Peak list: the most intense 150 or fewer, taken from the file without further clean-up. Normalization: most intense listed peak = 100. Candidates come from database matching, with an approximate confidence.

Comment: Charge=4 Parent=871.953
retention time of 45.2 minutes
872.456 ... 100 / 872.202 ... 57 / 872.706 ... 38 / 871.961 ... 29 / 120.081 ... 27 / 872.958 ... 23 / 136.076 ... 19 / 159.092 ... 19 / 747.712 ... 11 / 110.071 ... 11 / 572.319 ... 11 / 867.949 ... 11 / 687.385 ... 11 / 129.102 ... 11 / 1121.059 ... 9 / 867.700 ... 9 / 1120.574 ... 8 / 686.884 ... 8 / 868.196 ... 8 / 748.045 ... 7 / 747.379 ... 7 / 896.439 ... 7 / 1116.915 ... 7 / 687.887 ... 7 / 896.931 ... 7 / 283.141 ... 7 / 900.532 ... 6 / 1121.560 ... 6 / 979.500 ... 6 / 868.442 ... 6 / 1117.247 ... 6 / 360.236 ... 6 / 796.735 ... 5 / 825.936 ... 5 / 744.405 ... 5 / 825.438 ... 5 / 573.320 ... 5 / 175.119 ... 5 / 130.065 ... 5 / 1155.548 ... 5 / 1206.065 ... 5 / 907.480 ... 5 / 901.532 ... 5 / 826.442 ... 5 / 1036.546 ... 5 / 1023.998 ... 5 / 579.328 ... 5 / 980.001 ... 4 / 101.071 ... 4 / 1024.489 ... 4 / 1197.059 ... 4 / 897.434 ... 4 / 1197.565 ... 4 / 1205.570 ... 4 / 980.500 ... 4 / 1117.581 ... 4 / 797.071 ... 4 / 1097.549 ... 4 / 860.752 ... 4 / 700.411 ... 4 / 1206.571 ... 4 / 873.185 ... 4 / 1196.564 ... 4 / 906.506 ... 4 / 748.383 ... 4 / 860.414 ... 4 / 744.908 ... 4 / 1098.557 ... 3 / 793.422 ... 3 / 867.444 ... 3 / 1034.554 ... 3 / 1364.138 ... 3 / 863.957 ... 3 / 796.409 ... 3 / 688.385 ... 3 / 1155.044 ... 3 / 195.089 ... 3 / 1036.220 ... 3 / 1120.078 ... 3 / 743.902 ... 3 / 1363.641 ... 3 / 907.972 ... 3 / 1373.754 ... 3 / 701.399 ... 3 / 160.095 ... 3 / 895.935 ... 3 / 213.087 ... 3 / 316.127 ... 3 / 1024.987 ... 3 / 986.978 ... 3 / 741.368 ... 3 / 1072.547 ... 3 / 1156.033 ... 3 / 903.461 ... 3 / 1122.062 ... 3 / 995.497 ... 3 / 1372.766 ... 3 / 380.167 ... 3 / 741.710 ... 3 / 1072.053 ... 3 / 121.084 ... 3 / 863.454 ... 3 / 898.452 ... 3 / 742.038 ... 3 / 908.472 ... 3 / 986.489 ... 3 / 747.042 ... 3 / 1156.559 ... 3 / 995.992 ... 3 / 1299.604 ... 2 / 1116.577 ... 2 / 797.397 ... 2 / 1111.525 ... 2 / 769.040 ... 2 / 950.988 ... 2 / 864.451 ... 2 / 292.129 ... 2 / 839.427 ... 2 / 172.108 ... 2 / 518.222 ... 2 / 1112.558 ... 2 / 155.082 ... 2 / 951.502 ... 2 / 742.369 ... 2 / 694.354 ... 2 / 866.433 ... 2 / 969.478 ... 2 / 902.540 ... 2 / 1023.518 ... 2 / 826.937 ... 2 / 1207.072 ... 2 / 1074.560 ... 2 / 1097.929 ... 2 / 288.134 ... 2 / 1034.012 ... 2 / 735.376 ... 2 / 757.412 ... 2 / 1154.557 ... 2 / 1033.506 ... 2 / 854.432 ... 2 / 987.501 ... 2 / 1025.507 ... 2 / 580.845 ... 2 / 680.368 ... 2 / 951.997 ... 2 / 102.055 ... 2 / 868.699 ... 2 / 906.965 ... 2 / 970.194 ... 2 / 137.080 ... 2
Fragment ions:
y(1) +R 175.119
y(5) 579.328
y(6) +D 694.354
y(7) +V 793.422
y(8) +L 906.506
y(17)++ 986.489
y(29)+++ 1097.549
y(30)+++ +G 1116.577
b(2) +HG 195.089
b(4) +AN 380.167
b(14)++ 757.412
b(19)++ 1033.506
b(23)+++ 860.414
b(26)+++ +LVD 969.478
y(12)-H2O++ 701.399
y(16)-NH3++ 896.439
precursor-H2O++++ 867.444
precursor-NH3++++ 867.700
internal ANP 283.141
internal GAY 292.129
Imm-Q 101.071
Imm-H 110.071
Imm-F 120.081
Imm-Y 136.076
Imm-F 13C 121.084
Imm-Y 13C 137.080
b(23)+++ 13C 860.752
precursor-NH3++++ 13C 867.949
precursor-NH3++++ 13C2 868.196
precursor-NH3++++ 13C3 868.442
b(19)++ 13C 1034.012
y(30)+++ 13C 1116.915
y(30)+++ 13C2 1117.247
y(30)+++ 13C3 1117.581
Potential peptides:
* HGANPHFLRDAALLYQSACHTFKLVDGAYIR	good, 90%
Modified residues: none | Chemical formula: C158H238N46O42S | Intensity explained: 22% | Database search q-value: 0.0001 | Source protein: Alpha-2-macroglobulin domain protein (Amuc_1565, B2ULJ9) | Position in protein: 116-146 | Taxon: Akkermansia muciniphila

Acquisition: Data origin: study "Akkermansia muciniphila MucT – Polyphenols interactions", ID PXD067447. The material is from Akkermansia muciniphila ATCC BAA-835. The sample: strain: MucT (ATCC BAA-835); material: cells; medium: basal medium; treatment: vehicle control; time: 21 h. The protease used was trypsin. Mass spectrometer: Orbitrap Exploris 480. Fragmentation method: HCD.